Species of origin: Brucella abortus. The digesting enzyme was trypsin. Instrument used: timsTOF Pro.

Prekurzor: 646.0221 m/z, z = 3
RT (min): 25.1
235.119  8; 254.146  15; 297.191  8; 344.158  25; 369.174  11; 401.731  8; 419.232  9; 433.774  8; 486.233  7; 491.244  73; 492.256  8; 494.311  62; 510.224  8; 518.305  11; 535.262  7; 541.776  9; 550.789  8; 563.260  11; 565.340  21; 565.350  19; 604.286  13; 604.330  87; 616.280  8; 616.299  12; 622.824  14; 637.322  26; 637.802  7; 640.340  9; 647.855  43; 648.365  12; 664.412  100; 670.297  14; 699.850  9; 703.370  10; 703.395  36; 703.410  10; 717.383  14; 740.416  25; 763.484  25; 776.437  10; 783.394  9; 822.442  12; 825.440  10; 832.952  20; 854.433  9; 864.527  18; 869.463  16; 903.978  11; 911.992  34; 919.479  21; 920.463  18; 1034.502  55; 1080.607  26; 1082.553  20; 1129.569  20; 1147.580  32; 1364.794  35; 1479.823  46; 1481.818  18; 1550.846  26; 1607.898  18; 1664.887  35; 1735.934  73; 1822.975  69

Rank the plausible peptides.
- LSANADGKVSETVVAPHLK, probability 99%

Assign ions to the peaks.
494.311 y4 | 565.350 y5 | 664.412 y6 | 763.484 y7 | 864.527 y8 | 1080.607 y10 | 1364.794 y13 | 1479.823 y14 | 740.416 y14^2 | 1550.846 y15 | 1664.887 y16 | 832.952 y16^2 | 1735.934 y17 | 1822.975 y18 | 911.992 y18^2 | 254.146 b3-H2O | 369.174 b4-NH3 | 640.340 parent-NH3^3 | 235.119 int. PH | 344.158 int. SANA
Probably co-isolated: GSLDDTVIGEGTK/2 at m/z 646.32, with 491.244 y5 | 604.330 y6 | 703.395 y7 | 919.479 y9 | 1034.502 y10 | 1147.580 y11